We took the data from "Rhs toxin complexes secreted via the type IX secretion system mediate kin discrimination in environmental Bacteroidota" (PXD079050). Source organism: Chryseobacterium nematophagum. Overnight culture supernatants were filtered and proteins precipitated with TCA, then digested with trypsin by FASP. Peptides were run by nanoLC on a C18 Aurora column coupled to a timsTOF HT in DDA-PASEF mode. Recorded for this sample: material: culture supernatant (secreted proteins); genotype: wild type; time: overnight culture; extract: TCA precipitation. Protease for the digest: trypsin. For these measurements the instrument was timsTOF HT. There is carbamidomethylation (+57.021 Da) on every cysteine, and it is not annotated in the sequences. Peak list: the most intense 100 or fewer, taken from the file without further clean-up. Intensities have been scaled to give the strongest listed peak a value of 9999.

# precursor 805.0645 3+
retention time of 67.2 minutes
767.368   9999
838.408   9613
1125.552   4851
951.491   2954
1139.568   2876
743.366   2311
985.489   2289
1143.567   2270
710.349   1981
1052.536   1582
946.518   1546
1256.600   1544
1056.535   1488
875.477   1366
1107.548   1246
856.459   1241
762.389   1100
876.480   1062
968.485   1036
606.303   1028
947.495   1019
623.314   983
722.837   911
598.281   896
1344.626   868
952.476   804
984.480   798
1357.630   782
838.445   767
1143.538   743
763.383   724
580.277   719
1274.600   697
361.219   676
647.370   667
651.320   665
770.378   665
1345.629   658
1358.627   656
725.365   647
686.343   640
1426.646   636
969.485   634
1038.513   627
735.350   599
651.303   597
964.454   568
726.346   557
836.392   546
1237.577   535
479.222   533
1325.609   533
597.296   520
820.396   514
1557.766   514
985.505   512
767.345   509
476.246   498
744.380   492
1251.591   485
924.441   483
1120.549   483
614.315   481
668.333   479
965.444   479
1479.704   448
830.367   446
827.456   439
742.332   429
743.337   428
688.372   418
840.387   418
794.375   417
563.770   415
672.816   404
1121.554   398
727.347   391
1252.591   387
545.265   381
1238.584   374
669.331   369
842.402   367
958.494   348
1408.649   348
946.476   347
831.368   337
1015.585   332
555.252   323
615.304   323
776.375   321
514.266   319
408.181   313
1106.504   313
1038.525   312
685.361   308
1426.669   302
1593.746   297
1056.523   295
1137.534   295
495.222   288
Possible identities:
1) QLGGSATAGLEASMSTLAGSFDSVR (almost certain)
Modified residues: none
Elemental formula: C100H165N29O38S
Theoretical neutral mass: 2412.1591 Da
Precursor error: +5.2 ppm
Backbone bonds with an ion: 17 of 24
Measured neutral mass: 2412.172 Da
Residues whose order the peaks leave open: Q1-A6, S23-R25
Peak labels:
767.37  y7
838.41  y8
1125.55  b13-H2O
951.49  y9
1139.57  y11
743.37  b9
985.49  b11
1143.57  b13
710.35  y6
1052.54  y10
1256.60  b14-H2O
1056.54  b12
856.46  b10
968.49  b11-NH3
623.31  y5
598.28  b7-NH3
1344.63  b15-NH3
1357.63  y13
838.45  b10-H2O
1274.60  b14
361.22  y3
1345.63  b15-NH3 isotope
1358.63  y13 isotope
725.37  b9-H2O
686.34  b8
969.49  b11-NH3 isotope
726.35  b9-NH3
597.30  b7-H2O
820.40  y8-H2O
1557.77  b17-H2O
476.25  y4
668.33  b8-H2O
727.35  b9-NH3 isotope
669.33  b8-H2O isotope
615.30  b7
514.27  b6
1038.53  b12-H2O